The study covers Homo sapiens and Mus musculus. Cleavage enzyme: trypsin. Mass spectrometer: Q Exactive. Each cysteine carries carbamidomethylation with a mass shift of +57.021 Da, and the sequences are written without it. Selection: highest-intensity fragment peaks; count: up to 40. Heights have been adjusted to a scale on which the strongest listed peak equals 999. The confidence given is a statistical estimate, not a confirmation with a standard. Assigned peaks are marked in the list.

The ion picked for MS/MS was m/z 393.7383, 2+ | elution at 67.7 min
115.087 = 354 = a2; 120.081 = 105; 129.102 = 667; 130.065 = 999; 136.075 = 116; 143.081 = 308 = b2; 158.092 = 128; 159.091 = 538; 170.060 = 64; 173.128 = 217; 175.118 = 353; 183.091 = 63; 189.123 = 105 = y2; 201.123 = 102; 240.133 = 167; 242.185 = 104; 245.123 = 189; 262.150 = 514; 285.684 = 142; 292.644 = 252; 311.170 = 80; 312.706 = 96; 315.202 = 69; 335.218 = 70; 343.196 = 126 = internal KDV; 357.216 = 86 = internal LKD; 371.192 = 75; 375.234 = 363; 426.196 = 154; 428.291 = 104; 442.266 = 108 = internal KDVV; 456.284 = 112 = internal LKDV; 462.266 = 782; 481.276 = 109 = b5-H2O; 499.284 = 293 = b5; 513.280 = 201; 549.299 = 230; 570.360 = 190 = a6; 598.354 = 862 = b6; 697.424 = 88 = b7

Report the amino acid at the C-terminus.
Alanine, A.

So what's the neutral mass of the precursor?
The expression (m/z − 1.00728) × 2 evaluates to 785.462 Da.

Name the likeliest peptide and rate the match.
1. AALKDVVA (95%)

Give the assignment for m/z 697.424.
The identity of the m/z 697.424 peak is b7: the first 7 residues (AALKDVV), charge 1+.

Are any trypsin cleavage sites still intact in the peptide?
1, after K4.